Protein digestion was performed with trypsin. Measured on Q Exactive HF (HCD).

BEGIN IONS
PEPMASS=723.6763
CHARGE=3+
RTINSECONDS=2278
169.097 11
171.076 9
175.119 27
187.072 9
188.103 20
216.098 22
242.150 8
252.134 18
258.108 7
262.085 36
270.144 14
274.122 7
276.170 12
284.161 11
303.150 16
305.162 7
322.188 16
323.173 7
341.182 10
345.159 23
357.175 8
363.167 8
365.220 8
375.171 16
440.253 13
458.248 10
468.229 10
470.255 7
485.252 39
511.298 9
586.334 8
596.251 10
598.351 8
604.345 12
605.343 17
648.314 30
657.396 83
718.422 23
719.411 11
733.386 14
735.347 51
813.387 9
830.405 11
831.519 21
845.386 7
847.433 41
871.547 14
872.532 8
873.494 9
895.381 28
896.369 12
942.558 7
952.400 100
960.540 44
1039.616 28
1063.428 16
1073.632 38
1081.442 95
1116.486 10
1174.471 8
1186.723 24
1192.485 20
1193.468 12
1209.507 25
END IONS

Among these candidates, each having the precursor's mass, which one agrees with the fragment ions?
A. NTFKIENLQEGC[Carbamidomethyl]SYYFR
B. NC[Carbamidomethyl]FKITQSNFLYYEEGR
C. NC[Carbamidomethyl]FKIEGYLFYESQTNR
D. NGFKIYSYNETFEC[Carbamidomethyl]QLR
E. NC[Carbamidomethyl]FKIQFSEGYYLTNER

Answer: A
b and y ions matched to peaks: 14 for A, 1 for B, 2 for C, 1 for D and 1 for E.

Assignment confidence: 0.99
Ions assigned: 175.119 -> y1 | 187.072 -> internal EG | 188.103 -> a2 | 216.098 -> b2 | 242.150 -> internal LQ | 258.108 -> internal QE | 276.170 -> internal FK | 305.162 -> y2-NH3 | 322.188 -> y2 | 345.159 -> b3-H2O | 357.175 -> internal IEN | 363.167 -> b3 | 468.229 -> y3-NH3 | 485.252 -> y3 | 586.334 -> b5-H2O | 596.251 -> y9-H2O^2 | 604.345 -> b5 | 648.314 -> y4 | 733.386 -> b6 | 735.347 -> y5 | 830.405 -> b7-NH3 | 847.433 -> b7 | 895.381 -> y6 | 952.400 -> y7 | 1063.428 -> y8-H2O | 1081.442 -> y8 | 1192.485 -> y9-NH3 | 1209.507 -> y9
Looks chimeric with: TC[Carbamidomethyl]ILEILNSTKR, charge 2, m/z 724.40; its peaks: 262.085 -> b2 | 375.171 -> b3 | 718.422 -> y6 | 1073.632 -> y9 | 1186.723 -> y10